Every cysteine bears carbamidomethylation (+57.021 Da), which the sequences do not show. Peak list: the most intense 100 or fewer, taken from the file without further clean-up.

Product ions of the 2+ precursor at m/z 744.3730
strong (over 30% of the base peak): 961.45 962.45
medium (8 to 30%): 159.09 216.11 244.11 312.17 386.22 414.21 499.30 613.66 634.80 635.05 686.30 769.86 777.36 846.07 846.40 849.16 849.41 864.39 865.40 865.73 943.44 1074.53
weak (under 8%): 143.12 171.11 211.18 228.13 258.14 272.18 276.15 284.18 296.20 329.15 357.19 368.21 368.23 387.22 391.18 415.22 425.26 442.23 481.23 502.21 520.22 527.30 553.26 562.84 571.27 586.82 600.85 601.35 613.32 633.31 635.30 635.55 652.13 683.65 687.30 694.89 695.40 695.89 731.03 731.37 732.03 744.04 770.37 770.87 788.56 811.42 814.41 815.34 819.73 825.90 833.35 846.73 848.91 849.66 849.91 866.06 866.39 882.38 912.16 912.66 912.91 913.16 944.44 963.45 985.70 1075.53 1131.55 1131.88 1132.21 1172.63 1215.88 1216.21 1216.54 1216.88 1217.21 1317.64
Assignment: GIGWIPSGSLEDEK (99%)
Modifications: none
Chemical formula: C66H102N16O23
Mass error: +0.7 ppm
Intensity explained: 47%
Cleavages seen: 10 of 13
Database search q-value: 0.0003
Organism: Mus musculus
Precursor neutral mass: 1486.731 Da
Order not fixed by the main ion series: G1-I2, G8-S9, E13-K14
Assignments:
y2 276.15
y3 391.18
y4 520.22
y5 633.31
y7 777.36
y8 864.39
y9 961.45
y9++ 481.23
y10 1074.53
y12 1317.64
b2 171.11
b3 228.13
b4 414.21
b5 527.30
y2-H2O 258.14
y4-H2O 502.21
y9-H2O 943.44
a2 143.12
a4 386.22
a5 499.30
internal PSGS 329.15
internal IGW 357.19
internal PSGSL 442.23
internal PSGSLE 571.27
Imm-W 159.09
a4 M+1 387.22
b4 M+1 415.22
y8 M+1 865.40
y9-H2O M+1 944.44
y9 M+1 962.45
y9 M+2 963.45
y10 M+1 1075.53

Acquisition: Sample from Mus musculus. The sample: material: soleus muscle fiber sarcoplasm, laser-microdissected; extract: tryptic digest. enzyme=trypsin. Instrument for these spectra: Q Exactive.